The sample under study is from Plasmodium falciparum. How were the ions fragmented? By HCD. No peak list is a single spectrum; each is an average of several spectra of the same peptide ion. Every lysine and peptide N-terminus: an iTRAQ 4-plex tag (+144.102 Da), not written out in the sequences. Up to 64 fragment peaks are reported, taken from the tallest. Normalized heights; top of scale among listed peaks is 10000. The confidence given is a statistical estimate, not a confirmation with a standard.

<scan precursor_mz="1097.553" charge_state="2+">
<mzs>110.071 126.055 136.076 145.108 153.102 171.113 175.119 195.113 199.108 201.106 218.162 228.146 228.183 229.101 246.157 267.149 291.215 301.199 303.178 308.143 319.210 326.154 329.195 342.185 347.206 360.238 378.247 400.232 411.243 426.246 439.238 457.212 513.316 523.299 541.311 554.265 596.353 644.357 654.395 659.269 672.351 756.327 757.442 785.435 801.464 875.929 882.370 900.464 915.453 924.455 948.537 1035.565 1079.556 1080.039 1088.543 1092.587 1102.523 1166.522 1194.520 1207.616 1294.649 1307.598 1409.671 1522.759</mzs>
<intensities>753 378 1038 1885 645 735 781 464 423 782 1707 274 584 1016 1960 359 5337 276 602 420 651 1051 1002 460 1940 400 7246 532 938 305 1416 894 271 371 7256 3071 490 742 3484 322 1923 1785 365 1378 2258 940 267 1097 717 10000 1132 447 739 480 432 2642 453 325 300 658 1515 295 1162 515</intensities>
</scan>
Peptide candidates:
  TTPPMLDSDGSFFLYSK (0.99)
Modifications: only the fixed ones
Elemental formula: C95[13C]6H152N20[15N]2O30S
Theoretical neutral mass: 2193.0907 Da
Matched intensity: 87%
Cleavages seen: 15 of 16
Ions assigned:
924.455: y15(2+)
541.311: b4
378.247: y2
291.215: y1
654.395: y4
554.265: int PPMLD
1092.587: y8
801.464: y5
246.157: b1
347.206: b2
672.351: b5
145.108: intact tag
218.162: a1
1294.649: y10
439.238: int PPML
785.435: b6
1409.671: y11
948.537: y6
900.464: b7
326.154: int PPM
136.076: Y immonium
229.101: int PM
329.195: b2-H2O
875.929: y14(2+)
457.212: int PMLD
201.106: int PM-CO
644.357: a5
171.113: int TP-CO
915.453: y15-H2O(2+)
1207.616: y9
319.210: a2
1522.759: y12
195.113: int PP
342.185: int PML
1102.523: b9
1035.565: y7
1088.543: precursor-H2O(2+)
199.108: int TP
360.238: y2-H2O
523.299: b4-H2O
757.442: a6
659.269: int PMLDSD
426.246: b3-H2O
513.316: a4